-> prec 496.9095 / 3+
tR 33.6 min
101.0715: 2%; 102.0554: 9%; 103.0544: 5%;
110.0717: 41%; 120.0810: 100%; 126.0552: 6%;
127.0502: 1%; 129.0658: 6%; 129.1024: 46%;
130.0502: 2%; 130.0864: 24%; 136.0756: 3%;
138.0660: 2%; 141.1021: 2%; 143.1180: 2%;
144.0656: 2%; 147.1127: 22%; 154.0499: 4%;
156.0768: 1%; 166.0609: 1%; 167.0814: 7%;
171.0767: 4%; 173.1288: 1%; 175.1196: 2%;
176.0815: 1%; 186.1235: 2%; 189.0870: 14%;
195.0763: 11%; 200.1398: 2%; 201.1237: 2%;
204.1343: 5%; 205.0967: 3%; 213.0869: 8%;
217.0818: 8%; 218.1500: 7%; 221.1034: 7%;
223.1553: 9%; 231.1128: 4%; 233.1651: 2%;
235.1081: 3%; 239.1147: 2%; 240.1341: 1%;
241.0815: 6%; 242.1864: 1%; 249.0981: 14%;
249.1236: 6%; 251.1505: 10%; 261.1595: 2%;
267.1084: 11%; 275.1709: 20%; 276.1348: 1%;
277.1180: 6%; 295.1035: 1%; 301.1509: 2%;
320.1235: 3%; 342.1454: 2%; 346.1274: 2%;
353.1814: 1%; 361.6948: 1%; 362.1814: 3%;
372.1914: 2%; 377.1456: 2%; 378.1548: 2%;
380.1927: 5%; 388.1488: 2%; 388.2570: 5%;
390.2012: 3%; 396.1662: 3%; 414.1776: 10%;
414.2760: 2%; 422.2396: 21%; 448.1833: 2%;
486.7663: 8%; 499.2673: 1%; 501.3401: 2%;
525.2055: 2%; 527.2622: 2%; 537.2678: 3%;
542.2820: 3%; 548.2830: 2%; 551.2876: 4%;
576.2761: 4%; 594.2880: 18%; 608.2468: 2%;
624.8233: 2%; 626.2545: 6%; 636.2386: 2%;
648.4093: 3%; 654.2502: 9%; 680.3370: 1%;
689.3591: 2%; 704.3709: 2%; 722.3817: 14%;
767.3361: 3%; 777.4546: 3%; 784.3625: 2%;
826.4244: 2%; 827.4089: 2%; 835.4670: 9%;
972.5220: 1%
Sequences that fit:
#1 (-17.03)-QEFEHLKGDFGAK - near certain
Modifications: cyclisation to pyroglutamate on the N-terminus
Bonds covered: 11 of 12
Species: Homo sapiens
Neutral mass: 1487.707 Da
Peak identities:
101.0715 imm Q
102.0554 imm E
110.0717 imm H
120.0810 imm F
129.0658 int(GA)
129.1024 y1-H2O
130.0864 y1-NH3
147.1127 y1
186.1235 int(KG)
200.1398 y2-H2O
201.1237 y2-NH3
205.0967 int(FG)
213.0869 a2
218.1500 y2
223.1553 int(HL-CO)
239.1147 int(EH-CO)
241.0815 b2
242.1864 int(LK)
249.0981 int(EH-H2O)
249.1236 int(EF-CO)
251.1505 int(HL)
267.1084 int(EH)
275.1709 y3
276.1348 int(FGA)
277.1180 int(EF)
301.1509 int(KGD)
320.1235 int(GDF)
353.1814 y7-NH3 2+
361.6948 y7 2+
362.1814 int(EHL-H2O)
377.1456 int(GDFG)
380.1927 int(EHL)
388.1488 b3
396.1662 int(FEH-H2O)
414.1776 int(FEH)
422.2396 y4
486.7663 y9 2+
527.2622 int(FEHL)
537.2678 y5
542.2820 y10-H2O 2+
551.2876 y10 2+
576.2761 y6-H2O
594.2880 y6
624.8233 y11 2+
626.2545 a5
636.2386 b5-H2O
654.2502 b5
680.3370 y12-H2O 2+
704.3709 y7-H2O
722.3817 y7
767.3361 b6
835.4670 y8
972.5220 y9

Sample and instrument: This sample is of Homo sapiens origin. Experimental condition: material: cell culture supernatant; extract: secreted protein fraction; treatment: interleukin 1-beta; method: data-dependent LC-MS/MS, Q Exactive, label-free. Protease: trypsin. Fragmentation by HCD.